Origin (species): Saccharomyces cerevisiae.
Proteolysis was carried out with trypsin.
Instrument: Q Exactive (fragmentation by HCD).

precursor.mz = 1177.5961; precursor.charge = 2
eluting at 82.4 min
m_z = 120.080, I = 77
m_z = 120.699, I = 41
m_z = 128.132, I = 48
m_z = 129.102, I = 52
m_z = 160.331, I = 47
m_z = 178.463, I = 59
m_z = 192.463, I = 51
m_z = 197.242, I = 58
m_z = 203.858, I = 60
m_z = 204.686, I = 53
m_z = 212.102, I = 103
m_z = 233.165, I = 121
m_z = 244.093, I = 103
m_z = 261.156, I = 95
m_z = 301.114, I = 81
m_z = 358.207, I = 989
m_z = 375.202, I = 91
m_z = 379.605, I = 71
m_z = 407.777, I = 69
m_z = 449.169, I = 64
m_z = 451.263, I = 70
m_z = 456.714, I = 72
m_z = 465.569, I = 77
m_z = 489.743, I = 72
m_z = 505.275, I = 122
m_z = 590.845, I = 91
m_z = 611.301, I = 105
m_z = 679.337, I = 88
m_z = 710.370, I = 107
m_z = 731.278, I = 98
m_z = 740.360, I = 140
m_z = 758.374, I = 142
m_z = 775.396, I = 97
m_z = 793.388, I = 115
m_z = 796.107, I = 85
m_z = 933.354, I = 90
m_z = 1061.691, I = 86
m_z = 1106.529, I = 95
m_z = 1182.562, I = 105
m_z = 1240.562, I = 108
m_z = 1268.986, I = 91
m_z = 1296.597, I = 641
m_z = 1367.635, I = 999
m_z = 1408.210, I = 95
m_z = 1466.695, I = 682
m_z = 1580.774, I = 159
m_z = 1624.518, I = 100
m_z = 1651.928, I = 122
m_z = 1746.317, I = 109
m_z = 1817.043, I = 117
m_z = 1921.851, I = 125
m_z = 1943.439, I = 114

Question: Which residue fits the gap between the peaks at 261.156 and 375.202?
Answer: The two peaks differ by 114.046; this matches asparagine (N), residue mass 114.043.

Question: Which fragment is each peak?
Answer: {"358.207": "y3", "505.275": "y4", "679.337": "y6", "793.388": "y7", "1182.562": "y11", "1296.597": "y13", "1367.635": "y14", "1466.695": "y15", "261.156": "b2", "375.202": "b3", "775.396": "b7", "129.102": "y1-H2O", "758.374": "b7-NH3", "233.165": "a2", "212.102": "int(PN)", "244.093": "int(NE)", "301.114": "int(NEG)", "120.080": "immonium F"}

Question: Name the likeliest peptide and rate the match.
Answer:
  FINEGTLLVAGGGGQFNSSFPNK, almost certain, 99%

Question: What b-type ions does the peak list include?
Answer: b2, b3 and b7.

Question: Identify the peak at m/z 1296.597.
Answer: m/z 1296.597 = y13; the last 13 residues (GGGGQFNSSFPNK), charge 1+.

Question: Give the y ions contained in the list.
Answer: y3, y4, y6, y7, y11, y13, y14 and y15.

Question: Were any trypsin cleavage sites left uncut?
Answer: None were missed.